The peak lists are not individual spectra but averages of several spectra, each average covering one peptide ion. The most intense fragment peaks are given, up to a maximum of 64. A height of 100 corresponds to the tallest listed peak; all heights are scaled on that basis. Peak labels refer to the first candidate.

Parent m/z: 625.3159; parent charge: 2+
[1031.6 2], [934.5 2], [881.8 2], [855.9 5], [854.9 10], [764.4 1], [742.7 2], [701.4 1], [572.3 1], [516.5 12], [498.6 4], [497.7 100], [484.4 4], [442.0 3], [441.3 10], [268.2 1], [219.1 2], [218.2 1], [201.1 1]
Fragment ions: 218.2: y2, 219.1: b2, 516.5: y10^2, 934.5: y9
Matches:
1) AFPGLNGM(ox)DLAK (prob. 90%)
Modified residues: oxidation on M8
Elemental formula: C55H88N14O17S
Matched intensity: 10%
Bonds covered: 3 of 11
Source protein: Carbamoyl phosphate synthase small chain (carA, P0A6F1)
Residues: 149-160

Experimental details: The sample was sourced from Escherichia coli. Acquired with HCD fragmentation. Fragment tolerance: 0.5 m/z.